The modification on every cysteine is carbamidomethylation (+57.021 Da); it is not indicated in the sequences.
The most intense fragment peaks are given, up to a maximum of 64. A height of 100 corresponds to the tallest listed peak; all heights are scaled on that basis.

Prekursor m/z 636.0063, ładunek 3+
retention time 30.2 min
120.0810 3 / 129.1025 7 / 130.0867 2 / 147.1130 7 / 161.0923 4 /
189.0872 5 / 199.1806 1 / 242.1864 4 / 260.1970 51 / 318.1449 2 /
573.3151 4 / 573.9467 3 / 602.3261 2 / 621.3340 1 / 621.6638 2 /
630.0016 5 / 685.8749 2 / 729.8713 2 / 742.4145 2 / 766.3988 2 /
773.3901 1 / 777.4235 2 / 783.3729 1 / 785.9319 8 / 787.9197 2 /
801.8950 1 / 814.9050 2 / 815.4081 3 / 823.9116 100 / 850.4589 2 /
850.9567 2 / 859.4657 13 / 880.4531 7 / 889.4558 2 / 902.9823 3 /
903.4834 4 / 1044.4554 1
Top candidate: TSFSLSRPSSPRVEDLK
Match probability: 99%
Alternatives: none
Precursor error: +0.8 ppm
Bond coverage: 8 of 16
Residues whose order the peaks leave open: S6-E14
Explained peaks: 120.0810: imm F | 129.1025: y1-H2O | 130.0867: y1-NH3 | 147.1130: y1 | 161.0923: a2 | 189.0872: b2 | 242.1864: y2-H2O | 260.1970: y2 | 318.1449: b3-H2O | 573.3151: y15^3 | 602.3261: y16^3 | 630.0016: precursor-H2O^3 | 685.8749: y12^2 | 742.4145: y13^2 | 766.3988: b14^2 | 777.4235: y14-NH3^2 | 785.9319: y14^2 | 814.9050: b15-H2O^2 | 815.4081: b15-H2O^2 13C | 823.9116: b15^2 | 850.4589: y15-H2O^2 | 850.9567: y15-NH3^2 | 859.4657: y15^2 | 880.4531: b16^2 | 902.9823: y16^2 | 903.4834: y16^2 13C

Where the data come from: The sample: run type: standard. Fragmentation was done with HCD. Material: synthetic peptides.